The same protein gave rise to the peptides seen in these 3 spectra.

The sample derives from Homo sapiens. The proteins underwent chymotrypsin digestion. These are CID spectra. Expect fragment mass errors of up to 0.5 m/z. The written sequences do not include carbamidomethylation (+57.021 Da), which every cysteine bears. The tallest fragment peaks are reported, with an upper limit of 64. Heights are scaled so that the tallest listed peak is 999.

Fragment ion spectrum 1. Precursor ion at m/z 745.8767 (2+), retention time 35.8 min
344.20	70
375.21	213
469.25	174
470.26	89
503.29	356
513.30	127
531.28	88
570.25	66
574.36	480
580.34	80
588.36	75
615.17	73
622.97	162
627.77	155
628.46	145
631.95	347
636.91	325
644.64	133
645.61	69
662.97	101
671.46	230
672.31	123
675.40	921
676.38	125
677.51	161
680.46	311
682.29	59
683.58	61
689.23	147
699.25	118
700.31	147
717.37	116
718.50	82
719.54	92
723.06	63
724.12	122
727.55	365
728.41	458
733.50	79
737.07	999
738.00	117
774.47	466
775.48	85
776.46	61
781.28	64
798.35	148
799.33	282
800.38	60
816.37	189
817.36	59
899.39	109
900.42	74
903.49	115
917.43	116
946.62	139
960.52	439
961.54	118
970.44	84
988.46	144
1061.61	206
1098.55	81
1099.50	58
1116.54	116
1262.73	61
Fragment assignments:
y3: 375.21
y4: 503.29
y5: 574.36
y6: 675.40
y7: 774.47
y8: 903.49
y9: 960.52
y10: 1061.61
y12: 1262.73
y12(2+): 631.95
b5: 531.28
b7: 717.37
b8: 816.37
b9: 917.43
b10: 988.46
b11: 1116.54
b12(2+): 636.91
b5-H2O: 513.30
b6-H2O: 570.25
b7-H2O: 699.25
b7-NH3: 700.31
b8-H2O: 798.35
b8-NH3: 799.33
b9-H2O: 899.39
b10-H2O: 970.44
b11-H2O: 1098.55
b13(2+) or y13-H2O(2+): 680.46
p-H2O(2+): 737.07
y6 M+1: 676.38
y7 M+1: 775.48
b8-NH3 M+1: 800.38
b8 M+1: 817.36
y9 M+1: 961.54
Peptide matches:
1. IDSNTGEVTAQRSL, probability 99%

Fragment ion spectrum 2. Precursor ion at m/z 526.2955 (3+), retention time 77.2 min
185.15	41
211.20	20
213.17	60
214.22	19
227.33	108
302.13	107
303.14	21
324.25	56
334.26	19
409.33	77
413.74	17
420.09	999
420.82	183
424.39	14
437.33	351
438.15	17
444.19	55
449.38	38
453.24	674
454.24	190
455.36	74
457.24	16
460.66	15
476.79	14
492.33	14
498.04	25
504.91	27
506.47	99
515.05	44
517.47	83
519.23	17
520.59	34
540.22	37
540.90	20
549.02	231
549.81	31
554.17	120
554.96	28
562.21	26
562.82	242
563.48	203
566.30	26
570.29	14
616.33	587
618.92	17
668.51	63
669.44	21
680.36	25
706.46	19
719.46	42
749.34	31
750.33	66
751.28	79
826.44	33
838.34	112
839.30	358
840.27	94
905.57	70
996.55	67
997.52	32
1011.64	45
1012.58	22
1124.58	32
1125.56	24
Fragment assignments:
y4: 453.24
y4(2+): 227.33
y5: 566.30
y6: 680.36
y9(2+): 504.91
y10(2+): 562.21
b8(2+): 449.38
b9: 1011.64
b9(2+): 506.47
b10: 1124.58
b3-NH3: 324.25
b4-NH3: 437.33
b4-NH3 M+1: 438.15
b9 M+1: 1012.58
b10 M+1: 1125.56
Peptide matches:
1. IKVLDVNDNIPSIH, probability 99%

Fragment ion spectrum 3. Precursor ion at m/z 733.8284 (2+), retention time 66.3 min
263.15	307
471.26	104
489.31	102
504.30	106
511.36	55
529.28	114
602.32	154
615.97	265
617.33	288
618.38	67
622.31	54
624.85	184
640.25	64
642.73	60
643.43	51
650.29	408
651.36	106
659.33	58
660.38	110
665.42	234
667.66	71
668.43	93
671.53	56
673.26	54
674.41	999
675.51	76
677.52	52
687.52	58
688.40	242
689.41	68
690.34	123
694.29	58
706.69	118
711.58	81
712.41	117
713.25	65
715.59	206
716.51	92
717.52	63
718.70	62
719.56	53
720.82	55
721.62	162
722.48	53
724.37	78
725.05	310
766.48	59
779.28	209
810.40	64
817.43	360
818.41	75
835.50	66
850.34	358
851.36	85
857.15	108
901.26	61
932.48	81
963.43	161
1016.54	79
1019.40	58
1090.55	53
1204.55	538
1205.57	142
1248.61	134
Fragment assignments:
y2: 263.15
y6: 650.29
y7: 779.28
y8: 850.34
y9: 963.43
b4: 504.30
b5: 617.33
b6: 688.40
b7: 817.43
b8: 932.48
b9: 1019.40
b11: 1204.55
a6: 660.38
p-H2O(2+): 725.05
b5 M+1: 618.38
y6 M+1: 651.36
b6 M+1: 689.41
b7 M+1: 818.41
y8 M+1: 851.36
b11 M+1: 1205.57
Peptide matches:
1. EFQVIAEDSGQPM(ox), probability 90%
2. EFQVIAEDSGQP(ox)M, probability 5%
Same sequence; the site is what is uncertain.

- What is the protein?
  Protocadherin-12 (PCDH12, Q9NPG4).

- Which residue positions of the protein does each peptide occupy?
  IKVLDVNDNIPSIH (340-353), IDSNTGEVTAQRSL (510-523), EFQVIAEDSGQPM (532-544).

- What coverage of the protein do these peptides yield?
  Coverage: 41 of 1184 residues, 3%.